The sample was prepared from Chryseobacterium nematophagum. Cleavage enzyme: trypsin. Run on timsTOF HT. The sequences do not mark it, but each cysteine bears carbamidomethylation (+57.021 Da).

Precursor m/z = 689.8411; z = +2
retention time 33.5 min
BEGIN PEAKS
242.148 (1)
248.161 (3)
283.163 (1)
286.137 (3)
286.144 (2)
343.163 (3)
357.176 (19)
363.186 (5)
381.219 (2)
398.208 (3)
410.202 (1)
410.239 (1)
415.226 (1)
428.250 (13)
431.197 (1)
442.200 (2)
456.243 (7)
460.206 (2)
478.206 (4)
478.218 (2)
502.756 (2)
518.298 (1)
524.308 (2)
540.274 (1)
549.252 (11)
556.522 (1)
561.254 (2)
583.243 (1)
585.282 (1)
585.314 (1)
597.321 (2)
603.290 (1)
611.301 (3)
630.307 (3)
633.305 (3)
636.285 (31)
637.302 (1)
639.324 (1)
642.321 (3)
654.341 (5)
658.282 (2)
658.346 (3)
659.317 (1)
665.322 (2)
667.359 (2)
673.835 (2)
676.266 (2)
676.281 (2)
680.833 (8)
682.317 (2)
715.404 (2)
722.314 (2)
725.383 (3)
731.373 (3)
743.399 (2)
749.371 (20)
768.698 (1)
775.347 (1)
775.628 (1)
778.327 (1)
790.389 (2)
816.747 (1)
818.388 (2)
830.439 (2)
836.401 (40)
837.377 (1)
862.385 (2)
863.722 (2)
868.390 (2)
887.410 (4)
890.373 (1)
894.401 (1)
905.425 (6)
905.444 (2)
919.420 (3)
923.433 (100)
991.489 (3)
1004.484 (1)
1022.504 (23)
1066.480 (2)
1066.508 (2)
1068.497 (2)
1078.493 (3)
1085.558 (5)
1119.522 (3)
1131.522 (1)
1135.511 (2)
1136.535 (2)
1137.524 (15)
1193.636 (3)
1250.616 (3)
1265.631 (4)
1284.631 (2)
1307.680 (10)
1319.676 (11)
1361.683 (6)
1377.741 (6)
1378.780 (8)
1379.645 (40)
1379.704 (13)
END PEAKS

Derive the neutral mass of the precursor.
The calculation (m/z − 1.00728) × 2 returns 1377.668 Da.

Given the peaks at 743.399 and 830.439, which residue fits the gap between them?
The match is serine (S): gap 87.040, residue mass 87.032.

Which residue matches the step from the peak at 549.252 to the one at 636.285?
They sit 87.033 apart, and that matches serine (S) (residue mass 87.032).

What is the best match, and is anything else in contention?
AGLN[Deamidated]VSSISADDTK, 99%

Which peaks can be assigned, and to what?
mz,ion
923.433,y(9)
836.401,y(8)
636.285,y(6)
1022.504,y(10)
749.371,y(7)
357.176,b(4)
1137.524,y(11)
428.250,a(5)
549.252,y(5)
680.833,prec-H2O++
456.243,b(5)
905.425,y(9)-H2O
363.186,y(3)
725.383,b(8)-H2O
630.307,b(7)
1119.522,y(11)-H2O
1250.616,y(12)
248.161,y(2)
830.439,b(9)
715.404,a(8)
460.206,y(4)-H2O
743.399,b(8)
478.218,y(4)
818.388,y(8)-H2O
502.756,y(10)-H2O++
242.148,b(3)
1004.484,y(10)-H2O
1131.522,b(12)

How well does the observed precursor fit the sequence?
m/z (calc) = 689.8385; error = +3.8 ppm.

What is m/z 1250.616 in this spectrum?
m/z 1250.616 is assigned as y(12), that is, the last 12 residues (LNVSSISADDTK), charge 1+.

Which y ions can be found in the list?
y2, y3, y4, y5, y6, y7, y8, y9, y10, y11 and y12.

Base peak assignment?
The peak at m/z 923.433 is the ion y(9), which here means the last 9 residues (SSISADDTK), charge 1+.